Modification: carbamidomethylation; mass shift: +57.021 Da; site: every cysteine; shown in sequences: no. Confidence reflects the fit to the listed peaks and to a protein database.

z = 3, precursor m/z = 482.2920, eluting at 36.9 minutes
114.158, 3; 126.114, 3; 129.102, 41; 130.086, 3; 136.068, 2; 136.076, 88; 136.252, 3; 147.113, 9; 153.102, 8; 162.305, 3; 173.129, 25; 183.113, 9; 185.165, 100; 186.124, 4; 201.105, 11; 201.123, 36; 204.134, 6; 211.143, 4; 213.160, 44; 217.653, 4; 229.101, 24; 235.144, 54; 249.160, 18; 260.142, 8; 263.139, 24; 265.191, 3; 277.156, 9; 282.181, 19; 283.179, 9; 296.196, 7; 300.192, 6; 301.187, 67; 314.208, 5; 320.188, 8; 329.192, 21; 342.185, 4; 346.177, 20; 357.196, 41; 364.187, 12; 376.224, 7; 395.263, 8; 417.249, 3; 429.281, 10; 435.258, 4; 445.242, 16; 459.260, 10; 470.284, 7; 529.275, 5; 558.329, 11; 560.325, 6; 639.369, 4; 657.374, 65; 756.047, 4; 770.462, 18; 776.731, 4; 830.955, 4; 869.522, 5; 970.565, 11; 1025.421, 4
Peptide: VLYVTVIPMKPGK
Conf.: confident
Alternatives: none
Mods: none; Precursor mass error: +1.3 ppm; From protein: Complement C3 (LOC106569365, A0A1S3LZ12); Protein positions: 885-897; Protein's organism: Salmo salar
What each peak is: {"129.10": "y1-H2O", "130.09": "y1-NH3", "136.08": "Y immonium", "147.11": "y1", "173.13": "internal VT-CO", "183.11": "internal VT-H2O", "185.17": "a2", "186.12": "y2-H2O", "201.11": "internal PM-CO", "201.12": "internal VT", "204.13": "y2", "211.14": "internal IP", "213.16": "b2", "229.10": "internal PM", "235.14": "internal YV-CO", "249.16": "internal LY-CO", "260.14": "internal MK", "263.14": "internal YV", "277.16": "internal LY", "282.18": "internal VTV-H2O", "296.20": "internal TVI-H2O", "300.19": "internal VTV", "301.19": "y3", "314.21": "internal TVI", "329.19": "y6++", "342.19": "internal IPM", "346.18": "internal YVT-H2O", "357.20": "internal PMK", "364.19": "internal YVT", "376.22": "b3", "429.28": "y4", "558.33": "b5-H2O", "560.33": "y5", "657.37": "y6", "770.46": "y7", "869.52": "y8", "970.57": "y9"}

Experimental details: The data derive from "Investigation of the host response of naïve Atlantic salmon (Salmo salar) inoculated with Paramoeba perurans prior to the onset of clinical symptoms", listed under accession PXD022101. The sample is from Salmo salar. Sample details: material: blood serum. Enzyme used for proteolysis: trypsin. Mass spectrometer Q Exactive, fragmentation HCD.